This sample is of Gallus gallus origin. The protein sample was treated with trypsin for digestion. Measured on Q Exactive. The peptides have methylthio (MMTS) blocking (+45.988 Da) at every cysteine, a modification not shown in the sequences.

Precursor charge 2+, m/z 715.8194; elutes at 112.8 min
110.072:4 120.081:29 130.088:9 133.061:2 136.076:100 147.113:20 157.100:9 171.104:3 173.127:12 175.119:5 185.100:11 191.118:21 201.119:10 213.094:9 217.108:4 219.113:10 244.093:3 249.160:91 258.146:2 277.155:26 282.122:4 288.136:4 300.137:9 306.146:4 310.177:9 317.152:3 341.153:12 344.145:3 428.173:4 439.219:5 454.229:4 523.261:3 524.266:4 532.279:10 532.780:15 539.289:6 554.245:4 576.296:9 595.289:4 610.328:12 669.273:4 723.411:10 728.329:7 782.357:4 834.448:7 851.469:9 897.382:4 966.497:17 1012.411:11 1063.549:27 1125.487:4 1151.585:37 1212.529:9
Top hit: AFSLDDLDDYEK, 0.99
Calculated mass: 1429.6249 Da; Neutral mass: 1429.624 Da; Order not shown by the fragments: A1-F2, Y10-E11
Peak annotations:
136.076 immonium Y
120.081 immonium F
191.118 a(2)
147.113 y(1)
1012.411 y(8)
219.113 b(2)
1212.529 y(10)
130.088 y(1)-NH3
439.219 y(3)
288.136 b(3)-H2O
1125.487 y(9)
554.245 y(4)
306.146 b(3)
897.382 y(7)
782.357 y(6)
669.273 y(5)
344.145 int(LDD)
258.146 y(2)-H2O